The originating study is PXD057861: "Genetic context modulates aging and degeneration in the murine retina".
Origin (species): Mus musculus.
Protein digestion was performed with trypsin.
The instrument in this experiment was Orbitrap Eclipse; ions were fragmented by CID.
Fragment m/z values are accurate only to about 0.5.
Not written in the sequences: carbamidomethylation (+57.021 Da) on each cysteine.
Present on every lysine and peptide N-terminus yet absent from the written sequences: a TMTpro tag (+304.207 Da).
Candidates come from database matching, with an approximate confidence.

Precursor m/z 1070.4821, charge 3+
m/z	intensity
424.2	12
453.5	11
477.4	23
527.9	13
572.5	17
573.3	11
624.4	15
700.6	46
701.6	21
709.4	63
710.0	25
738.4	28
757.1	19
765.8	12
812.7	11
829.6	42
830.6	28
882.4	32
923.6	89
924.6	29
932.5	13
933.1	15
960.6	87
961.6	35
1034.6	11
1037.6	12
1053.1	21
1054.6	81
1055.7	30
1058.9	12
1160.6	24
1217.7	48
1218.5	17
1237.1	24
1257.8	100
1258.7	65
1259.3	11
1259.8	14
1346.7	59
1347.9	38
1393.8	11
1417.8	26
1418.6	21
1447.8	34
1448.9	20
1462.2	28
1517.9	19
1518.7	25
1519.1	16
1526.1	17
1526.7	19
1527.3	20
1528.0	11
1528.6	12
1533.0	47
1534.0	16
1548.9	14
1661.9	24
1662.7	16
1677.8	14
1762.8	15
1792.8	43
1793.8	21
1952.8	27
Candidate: GDFNGQMYETTEDCPSIMEQFHLR
ID confidence: confident, 99%
Molecular formula: C131[13C]7H206N34[15N]2O46S3; Calculated monoisotopic mass: 3208.4225 Da; Bonds covered: 17 of 23; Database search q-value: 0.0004; Protein match: Gamma-crystallin S (Crygs, O35486); Stretches of unproven order: G1-D2, G5-Q6, S16-I17, F21-R24
Fragment annotation:
424.2	12	unassigned
453.5	11	unassigned
477.4	23	b2+
527.9	13	b7++
572.5	17	y4+
573.3	11	unassigned
624.4	15	b3+
700.6	46	y5+
701.6	21	y5+ 13C
709.4	63	y11++
710.0	25	unassigned
738.4	28	b4+
757.1	19	unassigned
765.8	12	unassigned
812.7	11	unassigned
829.6	42	y6+
830.6	28	y6+ 13C
882.4	32	y14++
923.6	89	b6+
924.6	29	b6+ 13C
932.5	13	y15++
933.1	15	unassigned
960.6	87	y7+
961.6	35	y7+ 13C
1034.6	11	unassigned
1037.6	12	b7-NH3+
1053.1	21	unassigned
1054.6	81	b7+
1055.7	30	unassigned
1058.9	12	unassigned
1160.6	24	y9+
1217.7	48	b8+
1218.5	17	b8+ 13C
1237.1	24	unassigned
1257.8	100	y10+
1258.7	65	y10+ 13C
1259.3	11	unassigned
1259.8	14	unassigned
1346.7	59	b9+
1347.9	38	b9+ 13C
1393.8	11	unassigned
1417.8	26	y11+
1418.6	21	y11+ 13C
1447.8	34	b10+
1448.9	20	b10+ 13C
1462.2	28	unassigned
1517.9	19	unassigned
1518.7	25	unassigned
1519.1	16	unassigned
1526.1	17	unassigned
1526.7	19	unassigned
1527.3	20	unassigned
1528.0	11	unassigned
1528.6	12	unassigned
1533.0	47	unassigned
1534.0	16	unassigned
1548.9	14	b11+
1661.9	24	y13+
1662.7	16	y13+ 13C
1677.8	14	b12+
1762.8	15	y14+
1792.8	43	b13+
1793.8	21	b13+ 13C
1952.8	27	b14+